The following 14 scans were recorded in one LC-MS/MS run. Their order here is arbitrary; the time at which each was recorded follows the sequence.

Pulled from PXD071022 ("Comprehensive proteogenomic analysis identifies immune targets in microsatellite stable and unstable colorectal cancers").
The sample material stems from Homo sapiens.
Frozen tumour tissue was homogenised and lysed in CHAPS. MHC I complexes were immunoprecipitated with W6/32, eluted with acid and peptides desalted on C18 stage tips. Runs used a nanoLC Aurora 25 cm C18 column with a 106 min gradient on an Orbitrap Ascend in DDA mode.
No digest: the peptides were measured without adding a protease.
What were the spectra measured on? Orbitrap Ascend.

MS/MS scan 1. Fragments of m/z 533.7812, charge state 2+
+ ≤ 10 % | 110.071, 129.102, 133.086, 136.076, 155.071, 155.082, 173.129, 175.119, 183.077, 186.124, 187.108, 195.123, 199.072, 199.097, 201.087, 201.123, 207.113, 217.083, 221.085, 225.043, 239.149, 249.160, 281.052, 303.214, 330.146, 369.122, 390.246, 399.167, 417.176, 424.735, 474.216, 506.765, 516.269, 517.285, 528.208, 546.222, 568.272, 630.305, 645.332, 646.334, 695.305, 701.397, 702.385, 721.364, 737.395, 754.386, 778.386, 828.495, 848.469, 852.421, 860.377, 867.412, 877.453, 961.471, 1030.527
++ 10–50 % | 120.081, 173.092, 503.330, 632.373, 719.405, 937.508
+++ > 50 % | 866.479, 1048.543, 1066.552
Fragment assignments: 175.12 = y1 +R, 303.21 = y2 +K, 390.25 = y3 +S, 503.33 = y4 +L, 632.37 = y5 +E, 719.41 = y6 +S, 866.48 = y7 +F, 937.51 = y8 +A, 201.09 = b2 +EA, 701.40 = y6-H2O, 702.39 = y6-NH3, 848.47 = y7-H2O, 424.74 = y7-H2O++, 183.08 = b2-H2O, 330.15 = b3-H2O, 417.18 = b4-H2O, 546.22 = b5-H2O, 173.09 = a2, 1066.55 = prec, 120.08 = imm. F
Interpretation: EAFSELSKR [0.99]
RT (min): 39.8

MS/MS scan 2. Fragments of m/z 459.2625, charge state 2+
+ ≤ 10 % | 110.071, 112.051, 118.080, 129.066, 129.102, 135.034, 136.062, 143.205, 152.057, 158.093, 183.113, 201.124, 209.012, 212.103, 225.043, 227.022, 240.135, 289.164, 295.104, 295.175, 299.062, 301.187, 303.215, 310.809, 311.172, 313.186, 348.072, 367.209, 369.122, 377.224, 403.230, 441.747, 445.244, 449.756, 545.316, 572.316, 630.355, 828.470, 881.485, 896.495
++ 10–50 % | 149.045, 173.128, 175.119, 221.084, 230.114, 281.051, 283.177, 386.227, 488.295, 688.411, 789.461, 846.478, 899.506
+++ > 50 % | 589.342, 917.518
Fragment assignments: 175.12 = y1 +R, 303.22 = y2 +K, 488.30 = y4 +GQ, 589.34 = y5 +T, 295.18 = y5++, 688.41 = y6 +V, 789.46 = y7 +T, 846.48 = y8 +G, 129.07 = b2 +AG, 230.11 = b3 +T, 158.09 = y1-NH3, 572.32 = y5-NH3, 386.23 = y7-H2O++, 828.47 = y8-H2O, 212.10 = b3-H2O, 311.17 = b4-H2O, 917.52 = prec, 173.13 = int(TV-CO), 183.11 = int(TV-H2O), 201.12 = int(TV)
Interpretation: AGTVTGQKR [0.99]
RT (min): 15.2

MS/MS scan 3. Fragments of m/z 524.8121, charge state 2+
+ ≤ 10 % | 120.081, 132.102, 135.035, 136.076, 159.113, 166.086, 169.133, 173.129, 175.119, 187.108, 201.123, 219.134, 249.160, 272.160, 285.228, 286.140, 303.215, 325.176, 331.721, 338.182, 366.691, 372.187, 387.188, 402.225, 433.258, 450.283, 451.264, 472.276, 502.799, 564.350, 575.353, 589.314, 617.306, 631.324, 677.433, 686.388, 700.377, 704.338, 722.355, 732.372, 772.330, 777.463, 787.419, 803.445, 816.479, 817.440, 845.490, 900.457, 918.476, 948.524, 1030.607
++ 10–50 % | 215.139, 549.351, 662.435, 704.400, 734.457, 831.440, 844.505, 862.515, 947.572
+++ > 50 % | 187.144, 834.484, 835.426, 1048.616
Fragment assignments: 175.12 = y1 +R, 303.22 = y2 +K, 450.28 = y3 +F, 549.35 = y4 +V, 662.44 = y5 +I, 331.72 = y5++, 777.46 = y6 +D, 834.48 = y7 +G, 947.57 = y8 +L, 215.14 = b2 +TL, 272.16 = b3 +G, 387.19 = b4 +D, 433.26 = y3-NH3, 816.48 = y7-H2O, 187.14 = a2, 1048.62 = prec, 286.14 = int(LGD), 120.08 = imm. F
Interpretation: TLGDIVFKR [0.99]
Looks chimeric with: TLMERTVSL/2 at m/z 525.29, with 132.10 = y1, 219.13 = y2, 575.35 = y5, 631.32 = b5, 732.37 = b6, 831.44 = b7, 918.48 = b8, 948.52 = y8
RT (min): 70.2

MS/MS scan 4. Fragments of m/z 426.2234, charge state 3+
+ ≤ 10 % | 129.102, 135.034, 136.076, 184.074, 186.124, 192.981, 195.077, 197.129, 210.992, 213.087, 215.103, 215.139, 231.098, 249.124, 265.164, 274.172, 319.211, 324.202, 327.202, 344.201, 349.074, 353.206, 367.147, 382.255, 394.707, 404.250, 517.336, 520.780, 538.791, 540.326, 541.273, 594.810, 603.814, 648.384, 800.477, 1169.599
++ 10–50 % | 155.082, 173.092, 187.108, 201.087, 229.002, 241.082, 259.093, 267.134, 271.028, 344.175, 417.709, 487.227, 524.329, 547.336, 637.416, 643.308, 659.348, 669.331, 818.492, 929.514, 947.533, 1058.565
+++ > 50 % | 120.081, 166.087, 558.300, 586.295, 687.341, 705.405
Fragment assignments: 166.09 = y1 +F, 547.34 = y4 +PRK, 274.17 = y4++, 648.38 = y5 +T, 705.41 = y6 +G, 353.21 = y6++, 818.49 = y7 +I, 947.53 = y8 +E, 538.79 = y9++ +E, 201.09 = b2 +AE, 344.20 = y6-H2O++, 800.48 = y7-H2O, 929.51 = y8-H2O, 1058.57 = y9-H2O, 173.09 = a2, 382.26 = int(PRK), 120.08 = imm. F
Interpretation: AEEEIGTPRKF [0.99]
RT (min): 44.1

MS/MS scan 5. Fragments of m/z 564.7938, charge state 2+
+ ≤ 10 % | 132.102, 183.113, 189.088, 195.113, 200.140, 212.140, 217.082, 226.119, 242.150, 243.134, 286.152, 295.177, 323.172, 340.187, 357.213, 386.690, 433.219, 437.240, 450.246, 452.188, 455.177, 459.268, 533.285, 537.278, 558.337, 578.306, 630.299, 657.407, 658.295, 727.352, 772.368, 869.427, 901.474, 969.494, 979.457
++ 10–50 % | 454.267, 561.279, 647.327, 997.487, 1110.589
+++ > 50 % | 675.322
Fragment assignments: 132.10 = y1 +L, 357.21 = y3 +PQ, 454.27 = y4 +P, 286.15 = b2 +RE, 433.22 = b3 +F, 561.28 = b4 +Q, 675.32 = b5 +N, 772.37 = b6 +P, 386.69 = b6++, 869.43 = b7 +P, 997.49 = b8 +Q, 242.15 = y2-H2O, 243.13 = y2-NH3, 340.19 = y3-NH3, 437.24 = y4-NH3, 658.30 = b5-NH3, 533.29 = a4, 647.33 = a5, 969.49 = a8, 195.11 = int(PP), 226.12 = int(PQ), 323.17 = int(PPQ)
Interpretation: REFQNPPQL [0.99]
RT (min): 58.2

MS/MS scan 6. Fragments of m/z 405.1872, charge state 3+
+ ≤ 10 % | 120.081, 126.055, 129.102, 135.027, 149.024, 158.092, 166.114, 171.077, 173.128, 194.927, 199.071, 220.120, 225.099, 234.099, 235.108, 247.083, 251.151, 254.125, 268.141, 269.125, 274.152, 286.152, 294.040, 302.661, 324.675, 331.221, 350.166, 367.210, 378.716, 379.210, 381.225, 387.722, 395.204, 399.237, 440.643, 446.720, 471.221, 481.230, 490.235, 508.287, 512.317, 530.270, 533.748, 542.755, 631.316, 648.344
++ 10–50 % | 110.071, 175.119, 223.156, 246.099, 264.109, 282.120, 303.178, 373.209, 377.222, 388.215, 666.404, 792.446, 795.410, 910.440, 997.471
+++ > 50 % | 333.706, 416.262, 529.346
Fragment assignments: 175.12 = y1 +R, 331.22 = y2 +R, 166.11 = y2++, 274.15 = y4++ +SE, 648.34 = y5 +T, 324.68 = y5++, 795.41 = y6 +F, 910.44 = y7 +D, 997.47 = y8 +S, 542.76 = y9++ +S, 158.09 = y1-NH3, 530.27 = y4-NH3, 631.32 = y5-NH3, 446.72 = y7-H2O++, 490.24 = y8-H2O++, 533.75 = y9-H2O++, 199.07 = b2-H2O, 120.08 = imm. F
Interpretation: ESSDFTSERR [0.99]
RT (min): 20.7

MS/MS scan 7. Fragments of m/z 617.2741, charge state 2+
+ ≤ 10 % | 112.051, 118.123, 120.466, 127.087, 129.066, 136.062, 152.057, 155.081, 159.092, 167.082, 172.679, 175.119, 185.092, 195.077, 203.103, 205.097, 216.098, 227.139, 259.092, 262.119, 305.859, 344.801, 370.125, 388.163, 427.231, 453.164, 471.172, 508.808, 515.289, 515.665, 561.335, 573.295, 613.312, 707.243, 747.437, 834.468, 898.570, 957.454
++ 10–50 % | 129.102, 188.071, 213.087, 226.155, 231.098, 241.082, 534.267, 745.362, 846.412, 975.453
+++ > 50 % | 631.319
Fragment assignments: 205.10 = y1 +W, 262.12 = y2 +G, 534.27 = y5 +KGS, 631.32 = y6 +P, 745.36 = y7 +N, 846.41 = y8 +T, 975.45 = y9 +E, 259.09 = b2 +EE, 388.16 = y4-H2O, 613.31 = y6-H2O, 241.08 = b2-H2O, 370.13 = b3-H2O, 471.17 = b4-H2O, 231.10 = a2, 216.10 = int(TN), 226.16 = int(PK), 427.23 = int(PKGSG), 159.09 = imm. W
Interpretation: EEETNPKGSGW [0.99]
RT (min): 36.4

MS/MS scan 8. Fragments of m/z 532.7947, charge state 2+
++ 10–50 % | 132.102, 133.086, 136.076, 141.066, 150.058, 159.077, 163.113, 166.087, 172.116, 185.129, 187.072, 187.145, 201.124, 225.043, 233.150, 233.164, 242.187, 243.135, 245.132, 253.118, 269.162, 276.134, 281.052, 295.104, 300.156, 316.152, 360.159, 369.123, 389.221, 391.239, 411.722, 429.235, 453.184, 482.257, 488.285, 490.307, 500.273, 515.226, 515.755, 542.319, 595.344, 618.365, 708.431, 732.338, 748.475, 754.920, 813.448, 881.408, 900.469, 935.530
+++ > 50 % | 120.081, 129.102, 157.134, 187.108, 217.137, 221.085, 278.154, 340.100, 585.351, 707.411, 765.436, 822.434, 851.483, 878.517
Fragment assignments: 150.06 = y1 +M, 278.15 = y2 +K, 391.24 = y3 +L, 490.31 = y4 +V, 618.37 = y5 +Q, 765.44 = y6 +F, 878.52 = y7 +L, 187.07 = b2 +GE, 300.16 = b3 +L, 159.08 = a2, 389.22 = int(LFQ), 488.29 = int(LFQV), 120.08 = imm. F
Interpretation: GELFQVLKM [0.99]
RT (min): 106.4

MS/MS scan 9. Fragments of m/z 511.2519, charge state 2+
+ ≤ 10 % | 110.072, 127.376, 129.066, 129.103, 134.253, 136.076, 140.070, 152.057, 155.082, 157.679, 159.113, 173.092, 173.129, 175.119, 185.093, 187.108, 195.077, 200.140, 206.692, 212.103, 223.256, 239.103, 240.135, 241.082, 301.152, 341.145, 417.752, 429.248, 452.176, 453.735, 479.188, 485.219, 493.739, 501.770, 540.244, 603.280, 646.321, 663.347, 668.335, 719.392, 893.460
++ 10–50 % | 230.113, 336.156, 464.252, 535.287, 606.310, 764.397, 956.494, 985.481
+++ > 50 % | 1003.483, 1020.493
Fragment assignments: 239.10 = y2 +GY, 336.16 = y3 +P, 464.25 = y4 +K, 535.29 = y5 +A, 663.35 = y6 +Q, 764.40 = y7 +T, 646.32 = y6-NH3, 241.08 = b2-NH3, 341.15 = b3-H2O, 540.24 = b5-H2O, 668.34 = b6-H2O, 230.11 = a2, 301.15 = int(TQA), 429.25 = int(TQAK), 136.08 = imm. Y
Interpretation: QETQAKPGY [0.99]
RT (min): 18.7

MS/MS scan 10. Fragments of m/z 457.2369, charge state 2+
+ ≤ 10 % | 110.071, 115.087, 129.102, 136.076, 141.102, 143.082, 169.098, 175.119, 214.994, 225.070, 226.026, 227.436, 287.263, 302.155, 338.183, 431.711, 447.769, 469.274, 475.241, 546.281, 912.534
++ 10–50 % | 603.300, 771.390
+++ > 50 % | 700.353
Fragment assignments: 175.12 = y1 +R, 338.18 = y2 +Y, 475.24 = y3 +H, 546.28 = y4 +A, 603.30 = y5 +G, 302.16 = y5++, 700.35 = y6 +P, 771.39 = y7 +A, 143.08 = b2 +AA, 115.09 = a2, 141.10 = int(AP-CO), 169.10 = int(AP), 110.07 = imm. H, 136.08 = imm. Y
Interpretation: AAAPGAHYR [0.99]
RT (min): 14.5

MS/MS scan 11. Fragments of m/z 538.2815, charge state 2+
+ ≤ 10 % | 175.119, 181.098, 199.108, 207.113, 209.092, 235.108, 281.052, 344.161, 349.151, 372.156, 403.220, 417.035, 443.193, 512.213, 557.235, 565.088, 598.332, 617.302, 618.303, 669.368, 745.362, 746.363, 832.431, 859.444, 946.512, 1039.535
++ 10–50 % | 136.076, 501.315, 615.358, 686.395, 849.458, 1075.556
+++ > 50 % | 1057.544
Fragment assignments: 175.12 = y1 +R, 501.32 = y4 +PTK, 615.36 = y5 +N, 686.40 = y6 +A, 849.46 = y7 +Y, 946.51 = y8 +P, 598.33 = y5-NH3, 669.37 = y6-NH3, 832.43 = y7-NH3, 209.09 = b2-H2O, 372.16 = b3-H2O, 443.19 = b4-H2O, 557.24 = b5-H2O, 199.11 = a2, 1075.56 = prec, 207.11 = int(YA-CO), 235.11 = int(YA), 349.15 = int(YAN), 136.08 = imm. Y
Interpretation: EPYANPTKR [0.99]
RT (min): 19.4

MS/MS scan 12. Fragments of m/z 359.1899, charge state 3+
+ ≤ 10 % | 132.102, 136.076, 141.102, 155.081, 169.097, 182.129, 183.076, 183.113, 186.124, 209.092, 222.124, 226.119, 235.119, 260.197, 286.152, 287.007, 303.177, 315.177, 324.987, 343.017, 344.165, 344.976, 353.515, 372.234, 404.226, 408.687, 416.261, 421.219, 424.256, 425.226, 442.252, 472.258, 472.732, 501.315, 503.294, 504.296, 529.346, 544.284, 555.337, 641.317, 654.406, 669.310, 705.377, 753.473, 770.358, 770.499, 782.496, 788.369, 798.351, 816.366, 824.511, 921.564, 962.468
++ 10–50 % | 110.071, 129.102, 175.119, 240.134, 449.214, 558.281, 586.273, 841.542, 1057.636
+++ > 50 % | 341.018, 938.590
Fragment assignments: 132.10 = y1 +L, 260.20 = y2 +K, 286.15 = b2 +RE, 449.21 = b3 +Y, 586.27 = b4 +H, 344.17 = b5++ +T, 816.37 = b6 +E, 408.69 = b6++, 472.73 = b7++ +K, 669.31 = b5-H2O, 798.35 = b6-H2O, 421.22 = a3, 558.28 = a4, 788.37 = a6, 353.52 = prec-NH3+++, 110.07 = imm. H, 136.08 = imm. Y
Interpretation: REYHTEKL [0.99]
Looks chimeric with: HPAVVIRQR/3 at m/z 359.22, with 175.12 = y1, 235.12 = b2, 303.18 = y2, 504.30 = b5, 770.50 = y6, 841.54 = y7, 938.59 = y8
RT (min): 20.4

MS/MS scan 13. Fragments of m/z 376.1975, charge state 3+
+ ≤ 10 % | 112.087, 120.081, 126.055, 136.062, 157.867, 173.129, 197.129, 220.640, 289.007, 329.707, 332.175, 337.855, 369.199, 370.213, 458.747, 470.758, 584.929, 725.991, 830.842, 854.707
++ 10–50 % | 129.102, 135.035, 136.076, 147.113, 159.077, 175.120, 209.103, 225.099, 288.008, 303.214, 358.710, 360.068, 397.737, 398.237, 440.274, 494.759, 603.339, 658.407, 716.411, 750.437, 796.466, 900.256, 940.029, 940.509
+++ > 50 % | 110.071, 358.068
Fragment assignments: 175.12 = y1 +R, 303.21 = y2 +K, 440.27 = y3 +H, 220.64 = y3++, 603.34 = y4 +Y, 716.41 = y5 +L, 358.71 = y5++, 940.51 = y7 +HS, 470.76 = y7++, 337.86 = y8+++ +A, 159.08 = a2, 110.07 = imm. H, 112.09 = imm. R-NH3, 136.08 = imm. Y
Interpretation: DAHSLYHKR [0.99]
RT (min): 12.6

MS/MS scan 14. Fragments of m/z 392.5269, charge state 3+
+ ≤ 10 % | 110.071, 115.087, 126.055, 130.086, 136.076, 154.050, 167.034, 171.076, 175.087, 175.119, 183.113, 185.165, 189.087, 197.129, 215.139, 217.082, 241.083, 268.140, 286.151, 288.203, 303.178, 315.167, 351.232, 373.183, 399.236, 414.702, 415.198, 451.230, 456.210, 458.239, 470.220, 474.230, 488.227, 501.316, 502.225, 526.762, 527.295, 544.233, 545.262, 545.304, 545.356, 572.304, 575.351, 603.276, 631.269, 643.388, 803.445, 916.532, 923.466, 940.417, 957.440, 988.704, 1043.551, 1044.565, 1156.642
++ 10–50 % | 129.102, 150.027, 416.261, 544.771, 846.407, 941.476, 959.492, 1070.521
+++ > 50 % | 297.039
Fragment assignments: 288.20 = y2 +RL, 416.26 = y3 +Q, 545.30 = y4 +E, 959.49 = y7 +REE, 544.77 = y8++ +E, 217.08 = b2 +SE, 373.18 = b3 +R, 502.23 = b4 +E, 631.27 = b5 +E, 399.24 = y3-NH3, 527.30 = y4-H2O, 941.48 = y7-H2O, 1070.52 = y8-H2O, 189.09 = a2, 474.23 = a4, 603.28 = a5, 544.23 = int(EREE)
Interpretation: SEREEEQRL [0.99]
RT (min): 21.7